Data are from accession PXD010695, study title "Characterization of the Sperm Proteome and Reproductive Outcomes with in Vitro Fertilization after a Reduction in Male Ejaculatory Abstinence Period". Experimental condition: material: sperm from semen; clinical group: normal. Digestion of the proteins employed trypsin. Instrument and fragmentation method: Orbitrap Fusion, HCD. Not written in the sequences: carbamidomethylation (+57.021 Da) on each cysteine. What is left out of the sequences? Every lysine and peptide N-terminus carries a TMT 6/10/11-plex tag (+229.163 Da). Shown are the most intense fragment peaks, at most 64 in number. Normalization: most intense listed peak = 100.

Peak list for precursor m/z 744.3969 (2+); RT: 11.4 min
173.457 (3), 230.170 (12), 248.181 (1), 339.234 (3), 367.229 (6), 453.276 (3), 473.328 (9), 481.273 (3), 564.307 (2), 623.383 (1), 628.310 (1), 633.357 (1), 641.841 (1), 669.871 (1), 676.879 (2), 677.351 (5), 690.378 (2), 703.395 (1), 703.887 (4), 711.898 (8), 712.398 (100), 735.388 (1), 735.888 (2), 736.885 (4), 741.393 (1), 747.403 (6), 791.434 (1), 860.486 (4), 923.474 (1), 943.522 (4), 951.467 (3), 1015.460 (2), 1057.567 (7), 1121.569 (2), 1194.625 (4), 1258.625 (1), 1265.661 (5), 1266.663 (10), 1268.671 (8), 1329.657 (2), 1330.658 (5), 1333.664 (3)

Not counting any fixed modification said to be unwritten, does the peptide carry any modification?
Yes, the peptide has oxidation on M3.

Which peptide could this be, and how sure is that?
HNM[Oxidation]LGGCPK
Assignment confidence: almost certain

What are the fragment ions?
230.170: cleaved tag
339.234: a1
367.229: b1
453.276: a2
473.328: y2
481.273: b2
564.307: b3-CH4SO
628.310: b3
633.357: y3
690.378: y4
712.398: prec-CH4SO++
735.388: prec-H2O++
735.888: prec-NH3++
741.393: b4
747.403: y5
791.434: b6-CH4SO
860.486: y6
943.522: y7-CH4SO
951.467: b7-CH4SO
1015.460: b7
1057.567: y8-CH4SO
1121.569: y8